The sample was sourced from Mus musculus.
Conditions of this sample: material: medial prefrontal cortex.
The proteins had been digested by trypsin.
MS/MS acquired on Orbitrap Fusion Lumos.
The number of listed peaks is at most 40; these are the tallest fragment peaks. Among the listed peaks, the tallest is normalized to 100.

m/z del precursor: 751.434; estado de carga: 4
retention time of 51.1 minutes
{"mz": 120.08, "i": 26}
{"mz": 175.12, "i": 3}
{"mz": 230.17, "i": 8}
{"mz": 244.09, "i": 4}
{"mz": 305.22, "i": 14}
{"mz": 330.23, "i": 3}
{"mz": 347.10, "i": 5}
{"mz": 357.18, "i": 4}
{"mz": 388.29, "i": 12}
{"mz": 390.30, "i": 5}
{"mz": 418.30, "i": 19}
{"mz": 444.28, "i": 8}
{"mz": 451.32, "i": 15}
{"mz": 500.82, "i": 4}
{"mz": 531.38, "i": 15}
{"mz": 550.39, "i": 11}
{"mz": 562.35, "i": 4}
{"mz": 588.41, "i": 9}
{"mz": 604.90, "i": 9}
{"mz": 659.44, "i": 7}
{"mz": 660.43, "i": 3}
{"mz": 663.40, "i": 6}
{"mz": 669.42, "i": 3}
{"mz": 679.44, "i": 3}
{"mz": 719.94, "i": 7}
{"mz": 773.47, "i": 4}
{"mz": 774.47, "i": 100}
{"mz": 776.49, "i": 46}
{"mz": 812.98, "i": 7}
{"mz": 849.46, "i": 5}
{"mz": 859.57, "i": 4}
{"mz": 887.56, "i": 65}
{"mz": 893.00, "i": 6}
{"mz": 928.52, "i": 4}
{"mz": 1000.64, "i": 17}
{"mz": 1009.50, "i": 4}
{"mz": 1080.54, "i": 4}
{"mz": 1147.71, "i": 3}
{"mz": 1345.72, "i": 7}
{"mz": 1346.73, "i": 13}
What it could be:
#1 (tmtpro)-ILGADLIFAC(cam)GETEK(tmtpro)PEVK(tmtpro) (prob. 99%)
Formula: C117[13C]21H227N25[15N]6O39S
Theoretical neutral mass: 3001.6980 Da
Matched intensity: 83%
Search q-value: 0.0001
Source protein: Microtubule-actin cross-linking factor 1, isoforms 6/7 (Macf1, Q69ZZ9)
Residues: 1985-2003
Species: Mus musculus
Order not shown by the fragments: G11-E12, P16-E17
Peak assignments:
120.08 F immonium
244.09 internal GAD
305.22 intact tag
347.10 internal C(cam)GE
357.18 internal LGAD
390.30 a(1)
418.30 b(1)
451.32 y(1)
531.38 b(2)
550.39 y(2)
562.35 internal EK(tmtpro)
588.41 b(3)
604.90 y(5)^2
659.44 b(4)
663.40 internal TEK(tmtpro)
669.42 y(6)^2
719.94 y(7)^2
774.47 b(5)
776.49 y(4)
812.98 y(9)^2
887.56 b(6)
893.00 y(10)^2
928.52 y(11)^2
1000.64 b(7)
1147.71 b(8)